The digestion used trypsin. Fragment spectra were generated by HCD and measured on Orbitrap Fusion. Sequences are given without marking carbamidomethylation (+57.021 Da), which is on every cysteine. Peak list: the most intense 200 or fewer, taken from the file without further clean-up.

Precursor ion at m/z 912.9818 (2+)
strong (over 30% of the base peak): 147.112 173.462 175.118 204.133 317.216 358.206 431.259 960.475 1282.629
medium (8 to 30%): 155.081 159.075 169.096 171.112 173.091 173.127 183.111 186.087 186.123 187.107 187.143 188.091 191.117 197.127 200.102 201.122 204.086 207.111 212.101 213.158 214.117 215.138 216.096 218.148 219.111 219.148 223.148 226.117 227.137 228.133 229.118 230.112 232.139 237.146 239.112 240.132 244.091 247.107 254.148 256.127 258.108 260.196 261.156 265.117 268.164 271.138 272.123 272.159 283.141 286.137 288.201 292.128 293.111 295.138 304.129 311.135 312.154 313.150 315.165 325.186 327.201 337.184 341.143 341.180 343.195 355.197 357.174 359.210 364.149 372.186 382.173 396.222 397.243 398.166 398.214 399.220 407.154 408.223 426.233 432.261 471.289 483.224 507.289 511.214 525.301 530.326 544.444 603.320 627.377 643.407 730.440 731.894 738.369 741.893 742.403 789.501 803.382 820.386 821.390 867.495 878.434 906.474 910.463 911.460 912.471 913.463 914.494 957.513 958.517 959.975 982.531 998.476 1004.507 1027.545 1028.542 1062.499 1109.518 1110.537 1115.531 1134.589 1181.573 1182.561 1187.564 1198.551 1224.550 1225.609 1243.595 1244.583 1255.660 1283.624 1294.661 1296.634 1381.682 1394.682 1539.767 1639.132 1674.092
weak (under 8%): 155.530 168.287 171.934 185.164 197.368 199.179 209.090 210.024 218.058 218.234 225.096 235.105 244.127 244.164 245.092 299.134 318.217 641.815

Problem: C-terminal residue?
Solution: Lysine, K.

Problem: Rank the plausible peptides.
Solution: ATIGTVGNEDHSLVNLGK
Conf.: firm

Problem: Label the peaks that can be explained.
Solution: y2 at 204.133, y1 at 147.112, y12 at 1282.629, y4 at 431.259, y3 at 317.216, b3-H2O at 268.164, y12 isotope at 1283.624, b2 at 173.091, b5-H2O at 426.233, b6-H2O at 525.301, internal TIG at 272.159, b4 at 343.195, y15 at 1539.767, y5 at 530.326, y7 at 730.440, y8 at 867.495, internal TIG-H2O at 254.148, y2-H2O at 186.123, b14 at 1394.682, y11 at 1225.609, y9 at 982.531, internal TVGN at 372.186, y6 at 643.407, b4-H2O at 325.186, internal VGN at 271.138, internal LVN at 327.201, y4 isotope at 432.261, b2-H2O at 155.081, internal GTVG at 315.165, y2-NH3 at 187.107, y12++ at 641.815, y3 isotope at 318.217